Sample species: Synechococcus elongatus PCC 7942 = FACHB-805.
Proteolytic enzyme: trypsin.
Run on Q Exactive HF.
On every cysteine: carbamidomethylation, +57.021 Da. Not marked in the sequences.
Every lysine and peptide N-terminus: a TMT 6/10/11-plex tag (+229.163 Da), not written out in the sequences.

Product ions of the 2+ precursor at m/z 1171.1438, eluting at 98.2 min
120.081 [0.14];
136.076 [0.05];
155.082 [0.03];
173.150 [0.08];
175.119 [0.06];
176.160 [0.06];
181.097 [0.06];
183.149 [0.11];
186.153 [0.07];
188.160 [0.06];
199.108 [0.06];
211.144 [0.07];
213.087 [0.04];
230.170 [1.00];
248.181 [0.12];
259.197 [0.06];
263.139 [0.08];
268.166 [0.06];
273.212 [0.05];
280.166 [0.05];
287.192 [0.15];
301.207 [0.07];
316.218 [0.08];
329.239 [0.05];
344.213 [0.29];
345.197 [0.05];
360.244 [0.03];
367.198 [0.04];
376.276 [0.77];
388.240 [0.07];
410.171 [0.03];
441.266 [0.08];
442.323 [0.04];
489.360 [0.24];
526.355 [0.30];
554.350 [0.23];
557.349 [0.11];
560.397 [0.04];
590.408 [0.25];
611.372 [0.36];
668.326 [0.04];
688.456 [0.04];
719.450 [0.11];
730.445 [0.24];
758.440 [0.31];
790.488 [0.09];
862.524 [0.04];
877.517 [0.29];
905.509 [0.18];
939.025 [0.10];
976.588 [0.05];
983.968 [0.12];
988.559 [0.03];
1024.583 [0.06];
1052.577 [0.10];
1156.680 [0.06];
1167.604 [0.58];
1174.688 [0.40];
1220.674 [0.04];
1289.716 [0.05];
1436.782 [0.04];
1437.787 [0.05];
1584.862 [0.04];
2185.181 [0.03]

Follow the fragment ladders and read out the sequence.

A neutral mass of 2340.273 Da follows from the precursor at m/z 1171.1438 with charge 2+.

y series | from C-terminus | start H2O + H+ (19.018):
y1 376.276: +357.258 = K(+229.16)
y2 489.360: +113.084 = L/I
y3 590.408: +101.048 = T
y4 719.450: +129.042 = E
y5 790.488: +71.038 = A
y6 877.517: +87.029 = S
y7 976.588: +99.071 = V
y9 1174.688: +198.100 = possibly P + T (order not shown)
y10 1289.716: +115.028 = D
y11 1436.782: +147.066 = F
Difference between MH+ and the last y ion: 904.50 = a gap that this step does not resolve

b series | from N-terminus | start H+ (1.007):
b1 287.192: +286.185 = G with the terminal +229.16
b2 344.213: +57.021 = G
b3 441.266: +97.053 = P
b4 554.350: +113.084 = L/I
b5 611.372: +57.022 = G
b6 758.440: +147.068 = F
b7 905.509: +147.069 = F
b8 1052.577: +147.068 = F
b9 1167.604: +115.027 = D

So far the sequence reads GGPLGFFFD[198.100]VSAETLK, with masses in place of the unread parts. L is written for L/I.

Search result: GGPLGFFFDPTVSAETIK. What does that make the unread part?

- PT: calculated 198.100, observed 198.100
The peptide's calculated mass is 2340.277 Da.

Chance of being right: 99%
Peak identities: 120.081: imm. F; 155.082: internal GP; 181.097: internal PT-H2O; 183.149: internal PL-CO; 199.108: internal PT; 211.144: internal PL; 213.087: internal DP; 230.170: intact tag; 259.197: a(1); 268.166: internal GPL; 287.192: b(1); 316.218: a(2); 344.213: b(2); 376.276: y(1); 410.171: internal FFD; 441.266: b(3); 489.360: y(2); 526.355: a(4); 554.350: b(4); 590.408: y(3); 611.372: b(5); 719.450: y(4); 730.445: a(6); 758.440: b(6); 790.488: y(5); 877.517: y(6); 905.509: b(7); 976.588: y(7); 1024.583: a(8); 1052.577: b(8); 1156.680: y(9)-H2O; 1167.604: b(9); 1174.688: y(9); 1289.716: y(10); 1436.782: y(11); 1437.787: y(11) isotope